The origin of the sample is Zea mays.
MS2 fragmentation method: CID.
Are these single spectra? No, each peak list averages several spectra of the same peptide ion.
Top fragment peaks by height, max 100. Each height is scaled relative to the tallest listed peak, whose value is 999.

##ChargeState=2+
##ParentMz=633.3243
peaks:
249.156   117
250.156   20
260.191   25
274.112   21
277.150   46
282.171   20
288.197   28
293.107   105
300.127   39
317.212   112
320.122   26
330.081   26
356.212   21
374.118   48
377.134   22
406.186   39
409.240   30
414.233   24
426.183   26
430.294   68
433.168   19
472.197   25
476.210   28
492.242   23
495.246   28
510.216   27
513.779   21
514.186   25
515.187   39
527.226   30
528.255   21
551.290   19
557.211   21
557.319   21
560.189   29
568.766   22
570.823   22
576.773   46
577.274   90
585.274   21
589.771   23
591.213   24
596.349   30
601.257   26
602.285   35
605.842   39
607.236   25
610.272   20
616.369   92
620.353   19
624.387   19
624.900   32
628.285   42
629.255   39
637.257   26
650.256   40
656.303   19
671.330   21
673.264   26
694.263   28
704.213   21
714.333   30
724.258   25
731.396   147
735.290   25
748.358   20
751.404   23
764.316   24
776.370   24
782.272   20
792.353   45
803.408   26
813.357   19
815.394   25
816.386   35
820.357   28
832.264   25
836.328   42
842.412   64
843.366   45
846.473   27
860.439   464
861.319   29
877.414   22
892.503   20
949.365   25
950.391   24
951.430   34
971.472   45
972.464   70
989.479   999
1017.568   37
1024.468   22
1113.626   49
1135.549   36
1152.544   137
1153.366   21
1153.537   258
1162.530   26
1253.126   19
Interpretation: LYEEDWIGLK
Posterior probability: 99%
Alternative assignments: none in contention
Modified residues: none
Chemical formula: C60H88N12O18
Calculated mass: 1264.6340 Da
Share of listed intensity explained: 54%
Bonds covered: 8 of 9
Order not shown by the fragments: L9-K10
Fragment annotation: {"y2": 260.191, "y3": 317.212, "y4": 430.294, "y5": 616.369, "y6": 731.396, "y7": 860.439, "y8": 989.479, "y8++": 495.246, "y9": 1152.544, "y9++": 576.773, "b2": 277.150, "b3": 406.186, "b5": 650.256, "b6": 836.328, "y7-H2O": 842.412, "y8-H2O": 971.472, "y8-NH3": 972.464, "a2": 249.156, "int YE": 293.107, "int EED": 374.118, "int EEDW": 560.189, "a2 13C": 250.156}